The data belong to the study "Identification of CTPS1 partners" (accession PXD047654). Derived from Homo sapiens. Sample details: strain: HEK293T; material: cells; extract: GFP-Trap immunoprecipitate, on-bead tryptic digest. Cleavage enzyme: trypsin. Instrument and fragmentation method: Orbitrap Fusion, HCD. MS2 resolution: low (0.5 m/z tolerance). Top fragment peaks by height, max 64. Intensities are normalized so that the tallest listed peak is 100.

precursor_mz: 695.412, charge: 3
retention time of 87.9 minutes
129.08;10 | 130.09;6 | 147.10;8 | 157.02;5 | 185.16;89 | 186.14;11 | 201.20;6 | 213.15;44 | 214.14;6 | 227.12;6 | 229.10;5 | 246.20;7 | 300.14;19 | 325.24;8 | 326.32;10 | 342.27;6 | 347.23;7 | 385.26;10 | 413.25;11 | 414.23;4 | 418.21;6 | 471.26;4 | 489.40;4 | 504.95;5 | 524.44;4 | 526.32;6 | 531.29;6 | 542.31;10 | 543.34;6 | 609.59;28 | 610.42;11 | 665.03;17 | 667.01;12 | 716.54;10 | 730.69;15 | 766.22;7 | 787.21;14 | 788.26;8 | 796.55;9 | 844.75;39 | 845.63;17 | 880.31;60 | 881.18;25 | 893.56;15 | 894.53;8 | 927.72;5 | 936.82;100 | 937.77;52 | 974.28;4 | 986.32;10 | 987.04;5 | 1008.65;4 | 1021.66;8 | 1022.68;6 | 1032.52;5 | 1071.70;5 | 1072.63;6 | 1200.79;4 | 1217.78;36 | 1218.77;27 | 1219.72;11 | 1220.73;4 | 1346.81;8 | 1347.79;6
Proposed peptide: LVLADLLEPVKTSSSLATVK - secure, 99%
Mods: none | Intensity explained: 64% | Cleavages seen: 15 of 19 | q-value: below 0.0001 | From protein: U3 small nucleolar RNA-associated protein 14 homolog A (UTP14A, Q9BVJ6) | Location: 85-104 | Taxon: Homo sapiens | Measured neutral mass: 2083.214 Da | Order not fixed by the main ion series: P9-V10, T12-S15
Peak assignments:
| m/z | ion |
|---|---|
| 129.08 | y(1)-H2O |
| 147.10 | y(1) |
| 185.16 | a(2) |
| 213.15 | b(2) |
| 246.20 | y(2) |
| 326.32 | b(3) |
| 347.23 | y(3) |
| 418.21 | y(4) |
| 531.29 | y(5) |
| 609.59 | y(12)^2 |
| 665.03 | y(13)-H2O^2 |
| 730.69 | y(14)^2 |
| 787.21 | y(15)^2 |
| 844.75 | y(16)^2 |
| 880.31 | y(17)^2 |
| 893.56 | y(9) |
| 894.53 | y(9) isotope |
| 927.72 | y(18)-H2O^2 |
| 936.82 | y(18)^2 |
| 986.32 | y(19)^2 |
| 1021.66 | y(10) |
| 1022.68 | y(10) isotope |
| 1200.79 | y(12)-NH3 |
| 1217.78 | y(12) |
| 1218.77 | y(12) isotope |
| 1346.81 | y(13) |
| 1347.79 | y(13) isotope |